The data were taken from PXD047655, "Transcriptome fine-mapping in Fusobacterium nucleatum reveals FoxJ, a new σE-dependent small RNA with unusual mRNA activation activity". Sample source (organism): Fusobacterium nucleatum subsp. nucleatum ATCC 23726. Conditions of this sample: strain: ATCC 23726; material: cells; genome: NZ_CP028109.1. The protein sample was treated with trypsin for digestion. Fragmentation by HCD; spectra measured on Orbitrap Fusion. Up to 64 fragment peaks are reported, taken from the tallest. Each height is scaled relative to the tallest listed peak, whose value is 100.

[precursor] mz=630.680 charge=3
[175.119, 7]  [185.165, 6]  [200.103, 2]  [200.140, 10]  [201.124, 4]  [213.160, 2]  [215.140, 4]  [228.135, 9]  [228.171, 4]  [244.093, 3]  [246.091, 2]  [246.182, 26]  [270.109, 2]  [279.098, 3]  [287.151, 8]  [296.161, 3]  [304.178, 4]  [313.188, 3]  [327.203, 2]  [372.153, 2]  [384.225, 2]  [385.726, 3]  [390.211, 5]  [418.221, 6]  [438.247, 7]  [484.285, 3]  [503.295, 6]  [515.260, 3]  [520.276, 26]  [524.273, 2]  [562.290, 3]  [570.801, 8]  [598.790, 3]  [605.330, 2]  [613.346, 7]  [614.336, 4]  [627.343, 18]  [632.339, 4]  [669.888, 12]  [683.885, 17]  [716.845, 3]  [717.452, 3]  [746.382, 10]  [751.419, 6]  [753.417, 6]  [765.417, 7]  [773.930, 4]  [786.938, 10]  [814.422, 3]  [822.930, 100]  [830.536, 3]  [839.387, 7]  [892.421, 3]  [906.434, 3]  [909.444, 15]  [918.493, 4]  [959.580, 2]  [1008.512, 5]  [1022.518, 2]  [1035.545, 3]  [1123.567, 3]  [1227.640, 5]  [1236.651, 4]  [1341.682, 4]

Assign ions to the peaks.
y2 246.182, y4 524.273, b2 304.178, b3 418.221, b6^2 385.726, b9^2 520.276, b10^2 570.801, b11^2 627.343, b12^2 683.885, b13^2 765.417, b14^2 822.930, y2-18 228.171, b2-17 287.151, b6-17 753.417, b9-17 1022.518, b10-17 1123.567, b10-17^2 562.290, b11-17 1236.651, b14-17^2 814.422, internal TL 215.140, internal PGD 270.109, internal YD 279.098

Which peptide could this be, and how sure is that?
FRNPVRPGDTLIYDVK 99%

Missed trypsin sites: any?
The sequence shows 1: after R2.

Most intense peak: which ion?
The peak at m/z 822.930 belongs to b14^2, i.e. the first 14 residues (FRNPVRPGDTLIYD), charge 2+.

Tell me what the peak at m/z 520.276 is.
m/z: 520.276 | Ion: b9^2 | Description: the first 9 residues (FRNPVRPGD), charge 2+